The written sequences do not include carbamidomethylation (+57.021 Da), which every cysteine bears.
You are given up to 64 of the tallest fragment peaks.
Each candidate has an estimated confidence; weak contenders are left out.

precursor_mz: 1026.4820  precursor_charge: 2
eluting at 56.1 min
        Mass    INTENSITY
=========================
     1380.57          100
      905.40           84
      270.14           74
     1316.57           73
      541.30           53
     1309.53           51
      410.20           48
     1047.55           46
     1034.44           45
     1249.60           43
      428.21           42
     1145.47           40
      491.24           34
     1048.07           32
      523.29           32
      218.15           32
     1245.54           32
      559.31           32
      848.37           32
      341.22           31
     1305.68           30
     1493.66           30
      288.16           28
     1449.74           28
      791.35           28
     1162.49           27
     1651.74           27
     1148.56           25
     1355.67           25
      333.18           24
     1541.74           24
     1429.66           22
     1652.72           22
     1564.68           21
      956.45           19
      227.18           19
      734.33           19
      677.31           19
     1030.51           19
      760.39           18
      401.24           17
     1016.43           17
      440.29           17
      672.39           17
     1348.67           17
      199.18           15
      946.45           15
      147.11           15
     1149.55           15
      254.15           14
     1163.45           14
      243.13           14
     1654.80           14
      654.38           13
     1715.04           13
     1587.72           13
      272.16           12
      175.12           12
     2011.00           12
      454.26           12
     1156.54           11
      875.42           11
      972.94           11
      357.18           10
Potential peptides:
1) SSILSAIAM[+15.9949]QEGGGGGESADAK: 0.99
Error: +0.8 ppm
Intensity explained: 61%
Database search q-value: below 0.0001
Species: Drosophila melanogaster
Measured neutral mass: 2050.949 Da
Peaks accounted for:
147.11  y1+
199.18  internal IL-CO
218.15  y2+
227.18  internal IL
254.15  internal LSA-H2O
270.14  b3-H2O+
272.16  internal LSA
288.16  b3+
333.18  y3+
401.24  b4+
491.24  y5+
541.30  b6-H2O+
559.31  b6+
654.38  b7-H2O+
672.39  b7+
677.31  y7+
734.33  y8+
791.35  y9+
848.37  y10+
905.40  y11+
1016.43  y12-H2O+
1034.44  y12+
1145.47  y13-NH3+
1162.49  y13+
1245.54  y14-CH4SO+
1309.53  y14+
1316.57  y15-CH4SO+
1380.57  y15+
1429.66  y16-CH4SO+
1493.66  y16+
1564.68  y17+
1587.72  y18-CH4SO+
1651.74  y18+

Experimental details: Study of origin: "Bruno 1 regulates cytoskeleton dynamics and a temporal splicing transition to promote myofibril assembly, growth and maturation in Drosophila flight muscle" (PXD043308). Biological source: Drosophila melanogaster. Recorded for this sample: material: flight muscle. Digestion enzyme: trypsin. Spectra were recorded on Q Exactive HF using HCD fragmentation.